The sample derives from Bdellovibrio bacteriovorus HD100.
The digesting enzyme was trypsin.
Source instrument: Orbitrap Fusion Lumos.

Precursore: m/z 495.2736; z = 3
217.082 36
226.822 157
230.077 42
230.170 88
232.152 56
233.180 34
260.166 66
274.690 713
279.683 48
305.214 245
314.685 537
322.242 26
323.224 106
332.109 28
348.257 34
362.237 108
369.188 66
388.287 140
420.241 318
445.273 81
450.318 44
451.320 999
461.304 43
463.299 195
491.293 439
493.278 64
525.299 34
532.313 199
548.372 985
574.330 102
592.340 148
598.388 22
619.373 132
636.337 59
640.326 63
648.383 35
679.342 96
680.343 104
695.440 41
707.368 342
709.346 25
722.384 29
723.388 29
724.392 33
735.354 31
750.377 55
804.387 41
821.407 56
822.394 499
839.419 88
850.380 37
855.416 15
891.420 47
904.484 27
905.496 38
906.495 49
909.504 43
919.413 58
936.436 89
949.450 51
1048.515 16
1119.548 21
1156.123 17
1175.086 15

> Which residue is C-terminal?
Lysine (K)

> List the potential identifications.
(+304.21)-WTDDNPK(+304.21)
Conf.: 0.98

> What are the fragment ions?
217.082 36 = internal TD
226.822 157 = ?
230.077 42 = internal DN
230.170 88 = ?
232.152 56 = ?
233.180 34 = ?
260.166 66 = ?
274.690 713 = y2^2+
279.683 48 = ?
305.214 245 = cleaved tag
314.685 537 = ?
322.242 26 = ?
323.224 106 = ?
332.109 28 = internal TDD
348.257 34 = ?
362.237 108 = ?
369.188 66 = ?
388.287 140 = ?
420.241 318 = ?
445.273 81 = ?
450.318 44 = ?
451.320 999 = y1
461.304 43 = ?
463.299 195 = a1
491.293 439 = b1
493.278 64 = ?
525.299 34 = ?
532.313 199 = ?
548.372 985 = y2
574.330 102 = b2-H2O
592.340 148 = b2
598.388 22 = ?
619.373 132 = ?
636.337 59 = ?
640.326 63 = ?
648.383 35 = ?
679.342 96 = ?
680.343 104 = ?
695.440 41 = ?
707.368 342 = b3
709.346 25 = ?
722.384 29 = ?
723.388 29 = ?
724.392 33 = ?
735.354 31 = ?
750.377 55 = ?
804.387 41 = b4-H2O
821.407 56 = ?
822.394 499 = b4
839.419 88 = ?
850.380 37 = ?
855.416 15 = ?
891.420 47 = ?
904.484 27 = ?
905.496 38 = ?
906.495 49 = ?
909.504 43 = ?
919.413 58 = b5-NH3
936.436 89 = b5
949.450 51 = ?
1048.515 16 = ?
1119.548 21 = ?
1156.123 17 = ?
1175.086 15 = ?

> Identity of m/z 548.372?
That peak, m/z 548.372, is y2: the last 2 residues (PK), charge 1+.

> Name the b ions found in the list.
b1, b2, b3, b4 and b5.

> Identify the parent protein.
MotA/TolQ/ExbB proton channel domain-containing protein (Bd1168, Q6MNS0), residues 127 to 133.

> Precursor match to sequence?
The error is +1.7 ppm, given a calculated m/z of 495.2727.